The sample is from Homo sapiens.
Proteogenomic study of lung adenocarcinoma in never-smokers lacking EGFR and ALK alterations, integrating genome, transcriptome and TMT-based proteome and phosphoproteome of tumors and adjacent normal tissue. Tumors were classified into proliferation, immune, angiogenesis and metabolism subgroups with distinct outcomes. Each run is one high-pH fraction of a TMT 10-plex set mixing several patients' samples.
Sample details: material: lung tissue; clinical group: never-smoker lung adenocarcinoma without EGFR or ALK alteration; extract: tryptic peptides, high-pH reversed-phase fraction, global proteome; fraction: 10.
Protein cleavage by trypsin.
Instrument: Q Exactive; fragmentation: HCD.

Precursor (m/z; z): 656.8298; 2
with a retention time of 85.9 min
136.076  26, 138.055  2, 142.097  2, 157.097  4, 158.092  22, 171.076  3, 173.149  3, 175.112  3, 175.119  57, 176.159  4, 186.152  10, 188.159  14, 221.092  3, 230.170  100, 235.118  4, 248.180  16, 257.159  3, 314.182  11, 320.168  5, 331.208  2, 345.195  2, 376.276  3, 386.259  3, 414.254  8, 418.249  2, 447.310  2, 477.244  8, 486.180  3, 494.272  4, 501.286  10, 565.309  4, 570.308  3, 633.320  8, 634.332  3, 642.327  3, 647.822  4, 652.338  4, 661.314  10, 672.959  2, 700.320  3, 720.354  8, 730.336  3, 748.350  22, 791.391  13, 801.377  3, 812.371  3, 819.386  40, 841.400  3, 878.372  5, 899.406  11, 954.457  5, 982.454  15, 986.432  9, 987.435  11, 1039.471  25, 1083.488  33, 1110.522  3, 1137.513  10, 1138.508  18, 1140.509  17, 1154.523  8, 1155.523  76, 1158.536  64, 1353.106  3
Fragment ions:
mz,ion
175.119,y1+ +R
331.208,y3+ +GV
494.272,y4+ +Y
565.309,y5+ +A
652.338,y6+ +S
812.371,y7+ +C[Carbamidomethyl]
899.406,y8+ +S
986.432,y9+ +S
414.254,b2+ +[TMT6plex]-PS
501.286,b3+ +S
661.314,b4+ +C[Carbamidomethyl]
748.350,b5+ +S
819.386,b6+ +A
982.454,b7+ +Y
1039.471,b8+ +G
158.092,y1-NH3+
257.159,y2-NH3+
314.182,y3-NH3+
477.244,y4-NH3+
634.332,y6-H2O+
730.336,b5-H2O+
801.377,b6-H2O+
386.259,a2+
633.320,a4+
720.354,a5+
791.391,a6+
954.457,a7+
647.822,parent-H2O++
136.076,imm(Y)
230.170,tag ion
987.435,y9+ isotope
Proposed sequence: [TMT6plex]-PSSC[Carbamidomethyl]SAYGVR [confident]
Modified residues: a TMT 6/10/11-plex tag on the N-terminus and carbamidomethylation on C4
Molecular formula: C52[13C]4H90N15[15N]O18S
Precursor mass error: +0.5 ppm
Bond coverage: 9 of 9
From protein: Collagen alpha-1(XIV) chain (COL14A1, Q05707)
Protein positions: 1761-1770
Residues the ladder does not order: none